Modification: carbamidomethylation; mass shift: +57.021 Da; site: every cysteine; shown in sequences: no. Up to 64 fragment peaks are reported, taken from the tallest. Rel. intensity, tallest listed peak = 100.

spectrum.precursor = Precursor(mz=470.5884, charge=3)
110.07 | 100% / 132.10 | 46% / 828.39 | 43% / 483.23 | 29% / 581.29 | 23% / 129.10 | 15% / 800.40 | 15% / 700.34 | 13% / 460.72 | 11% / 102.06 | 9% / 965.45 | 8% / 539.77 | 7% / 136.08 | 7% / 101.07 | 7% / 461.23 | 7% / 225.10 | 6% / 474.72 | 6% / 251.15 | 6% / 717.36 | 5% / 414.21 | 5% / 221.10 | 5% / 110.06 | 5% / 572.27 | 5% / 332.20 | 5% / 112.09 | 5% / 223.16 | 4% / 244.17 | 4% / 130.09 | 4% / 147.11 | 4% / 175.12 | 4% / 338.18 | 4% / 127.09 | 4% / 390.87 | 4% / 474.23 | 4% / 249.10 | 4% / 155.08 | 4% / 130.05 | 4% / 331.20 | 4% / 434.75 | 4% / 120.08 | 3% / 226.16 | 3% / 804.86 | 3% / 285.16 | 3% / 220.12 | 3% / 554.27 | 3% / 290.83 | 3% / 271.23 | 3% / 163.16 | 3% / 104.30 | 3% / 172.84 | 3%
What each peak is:
mz,ion
101.07,immonium Q
102.06,immonium E
110.07,immonium H
112.09,immonium R-17
132.10,y1
223.16,internal HI-28
251.15,internal HI
285.16,b2
414.21,b3
474.23,b8-18^2
474.72,b8-17^2
483.23,b8^2
539.77,b9^2
554.27,b5-18
572.27,b5
581.29,b10-18^2
700.34,b6
800.40,a7
828.39,b7
965.45,b8
Potential peptides:
- RQEGTQQHITVL | 99%
Modified residues: none
Theoretical neutral mass: 1408.7423 Da
Share of listed intensity explained: 71%
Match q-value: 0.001
Residues the ladder does not order: R1-Q2, G4-T5, T10-V11

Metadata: In terms of species, the sample is from Rattus rattus. enzyme=trypsin. Data were collected on Q Exactive HF.